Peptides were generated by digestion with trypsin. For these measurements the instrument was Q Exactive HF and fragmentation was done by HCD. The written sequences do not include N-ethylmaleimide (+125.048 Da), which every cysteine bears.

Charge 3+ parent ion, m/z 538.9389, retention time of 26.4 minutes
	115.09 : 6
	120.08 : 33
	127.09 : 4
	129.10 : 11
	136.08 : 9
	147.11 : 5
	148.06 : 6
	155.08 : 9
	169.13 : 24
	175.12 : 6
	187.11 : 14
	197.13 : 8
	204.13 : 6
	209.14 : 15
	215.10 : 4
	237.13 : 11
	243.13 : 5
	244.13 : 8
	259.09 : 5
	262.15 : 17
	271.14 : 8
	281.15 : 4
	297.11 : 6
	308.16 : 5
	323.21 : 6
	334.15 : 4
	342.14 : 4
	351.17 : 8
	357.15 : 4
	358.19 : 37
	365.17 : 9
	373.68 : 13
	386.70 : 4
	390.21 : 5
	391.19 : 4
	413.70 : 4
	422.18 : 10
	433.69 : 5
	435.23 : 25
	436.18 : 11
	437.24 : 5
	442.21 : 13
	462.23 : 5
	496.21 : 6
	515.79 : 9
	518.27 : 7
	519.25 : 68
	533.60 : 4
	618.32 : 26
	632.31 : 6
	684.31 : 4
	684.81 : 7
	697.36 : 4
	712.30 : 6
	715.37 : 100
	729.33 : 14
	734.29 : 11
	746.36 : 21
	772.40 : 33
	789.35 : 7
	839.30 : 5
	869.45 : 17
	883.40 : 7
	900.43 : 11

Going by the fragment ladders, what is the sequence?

The neutral mass of the precursor (m/z 538.9389, 3+) is 1613.795 Da.

Start at 19.018 (water plus a proton) and follow the y series from the C-terminus:
y1 175.12: +156.10 = R
y2 262.15: +87.03 = S
y3 391.19: +129.04 = E
y4 462.23: +71.04 = A
y5 519.25: +57.02 = G
y6 618.32: +99.07 = V
y7 715.37: +97.05 = P
y8 772.40: +57.03 = G
y9 869.45: +97.05 = P
Gap from the last y ion to MH+: 745.35 = a gap, not read here

The b ions, taken from the N-terminus, build up from a proton (1.007):
b 390.21: +389.20 = a gap, not read here
b 518.27: +128.06 = Q
b 632.31: +114.04 = N
b 746.36: +114.05 = N
b 900.43: +154.07 = a gap, perhaps G + P

Sequence with mass gaps: <389.20>QNNPGPVGAESR.

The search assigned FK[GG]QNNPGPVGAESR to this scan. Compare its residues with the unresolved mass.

- FK[GG]: calculated 389.206, observed 389.20
Peptide mass: 1613.791 Da (calculated).

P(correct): 99%
Peak assignments:
y7: 715.37
y5: 519.25
y7²⁺: 358.19
immonium F: 120.08
y8: 772.40
y6: 618.32
y9²⁺: 435.23
internal-PV-CO: 169.13
b5: 746.36
y2: 262.15
y9: 869.45
b5-NH3: 729.33
b7-NH3²⁺: 442.21
b5²⁺: 373.68
b7: 900.43
b5-NH3²⁺: 365.17
internal-PG: 155.08
internal-PV: 197.13
b3: 518.27
b7-NH3: 883.40
y1: 175.12
b4: 632.31
y4: 462.23
b2: 390.21
b6-NH3²⁺: 413.70
internal-PG-CO: 127.09
y8²⁺: 386.70
y7-H2O: 697.36
internal-QNN: 357.15
y3: 391.19